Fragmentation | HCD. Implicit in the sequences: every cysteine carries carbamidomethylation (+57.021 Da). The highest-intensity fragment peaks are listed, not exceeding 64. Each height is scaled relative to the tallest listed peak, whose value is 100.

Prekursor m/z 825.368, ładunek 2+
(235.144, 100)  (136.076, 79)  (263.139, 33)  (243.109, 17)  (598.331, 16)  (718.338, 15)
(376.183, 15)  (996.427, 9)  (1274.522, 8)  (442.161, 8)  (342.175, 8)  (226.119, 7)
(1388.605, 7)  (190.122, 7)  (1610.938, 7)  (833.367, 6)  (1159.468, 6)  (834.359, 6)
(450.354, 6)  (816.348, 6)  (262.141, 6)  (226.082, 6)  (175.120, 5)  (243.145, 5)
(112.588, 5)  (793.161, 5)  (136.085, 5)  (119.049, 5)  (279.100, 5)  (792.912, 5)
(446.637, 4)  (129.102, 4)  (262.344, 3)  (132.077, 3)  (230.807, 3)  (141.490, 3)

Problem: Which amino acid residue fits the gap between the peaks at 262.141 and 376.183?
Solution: Delta = 114.042; match: asparagine (N) (residue mass 114.043).

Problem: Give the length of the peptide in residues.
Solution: 14 residues long.

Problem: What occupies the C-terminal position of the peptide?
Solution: Aspartate, symbol D.

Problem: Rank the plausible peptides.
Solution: YVIDYYDGGEVNKD [99%]

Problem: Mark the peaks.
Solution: 136.076 Y immonium, 235.144 a2, 243.145 NK internal, 262.141 y2, 263.139 b2, 279.100 DY internal, 376.183 y3, 442.161 DYY internal, 718.338 y7, 833.367 y8, 996.427 y9, 1274.522 y11, 1388.605 b12

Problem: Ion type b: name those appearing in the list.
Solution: b2 and b12.